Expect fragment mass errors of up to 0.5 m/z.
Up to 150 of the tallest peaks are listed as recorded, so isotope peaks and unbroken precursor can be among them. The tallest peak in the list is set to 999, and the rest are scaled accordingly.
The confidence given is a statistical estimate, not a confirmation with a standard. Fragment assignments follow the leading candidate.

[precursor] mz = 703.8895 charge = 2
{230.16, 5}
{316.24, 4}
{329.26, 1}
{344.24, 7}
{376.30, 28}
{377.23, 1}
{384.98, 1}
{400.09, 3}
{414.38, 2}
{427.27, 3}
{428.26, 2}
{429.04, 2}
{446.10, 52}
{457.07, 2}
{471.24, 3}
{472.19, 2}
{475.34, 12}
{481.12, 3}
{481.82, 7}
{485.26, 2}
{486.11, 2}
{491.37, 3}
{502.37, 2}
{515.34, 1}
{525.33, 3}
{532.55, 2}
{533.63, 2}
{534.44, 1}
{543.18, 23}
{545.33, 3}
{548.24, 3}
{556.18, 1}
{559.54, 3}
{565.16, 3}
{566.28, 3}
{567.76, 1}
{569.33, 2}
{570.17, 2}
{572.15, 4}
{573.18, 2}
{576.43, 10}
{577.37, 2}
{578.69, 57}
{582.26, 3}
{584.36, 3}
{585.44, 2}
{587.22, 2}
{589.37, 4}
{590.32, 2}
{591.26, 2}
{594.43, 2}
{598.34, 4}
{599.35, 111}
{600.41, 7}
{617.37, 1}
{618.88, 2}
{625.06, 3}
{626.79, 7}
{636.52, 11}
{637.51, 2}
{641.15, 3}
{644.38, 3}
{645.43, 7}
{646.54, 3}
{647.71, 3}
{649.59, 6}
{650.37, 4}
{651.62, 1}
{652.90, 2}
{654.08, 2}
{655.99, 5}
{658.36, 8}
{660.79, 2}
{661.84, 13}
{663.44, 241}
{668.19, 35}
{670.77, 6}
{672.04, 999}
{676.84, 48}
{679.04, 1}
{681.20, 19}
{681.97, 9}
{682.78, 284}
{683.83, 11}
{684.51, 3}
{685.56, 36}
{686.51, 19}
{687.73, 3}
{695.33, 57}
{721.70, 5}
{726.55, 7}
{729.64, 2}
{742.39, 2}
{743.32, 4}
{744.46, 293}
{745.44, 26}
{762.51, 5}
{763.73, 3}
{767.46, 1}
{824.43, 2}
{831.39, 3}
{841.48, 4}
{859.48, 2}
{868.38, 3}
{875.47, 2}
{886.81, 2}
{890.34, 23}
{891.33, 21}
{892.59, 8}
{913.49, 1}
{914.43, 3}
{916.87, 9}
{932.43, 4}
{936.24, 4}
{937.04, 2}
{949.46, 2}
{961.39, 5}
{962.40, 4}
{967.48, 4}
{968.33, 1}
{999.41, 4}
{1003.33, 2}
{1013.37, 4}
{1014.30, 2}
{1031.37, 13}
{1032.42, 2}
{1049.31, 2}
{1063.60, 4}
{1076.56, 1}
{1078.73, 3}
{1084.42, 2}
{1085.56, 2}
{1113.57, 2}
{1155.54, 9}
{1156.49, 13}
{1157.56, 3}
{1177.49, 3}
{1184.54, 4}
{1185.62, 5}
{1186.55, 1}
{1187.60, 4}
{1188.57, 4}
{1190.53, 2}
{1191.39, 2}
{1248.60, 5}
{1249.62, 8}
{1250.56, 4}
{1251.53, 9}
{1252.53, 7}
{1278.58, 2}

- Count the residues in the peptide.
  Number of residues: 9.

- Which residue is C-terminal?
  Lysine (K).

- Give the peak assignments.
  y1 +K[+229.1629] = 376.30, y5 = 744.46, b4 = 663.44, y1 M+1 = 377.23, y5 M+1 = 745.44

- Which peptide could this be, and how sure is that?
  #1 [+229.1629]-NM[+15.9949]GDPATVK[+229.1629] (prob. 99%)

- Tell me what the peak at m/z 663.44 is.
  The peak at m/z 663.44 is assigned to b4, which represents the first 4 residues (NMGD), charge 1+.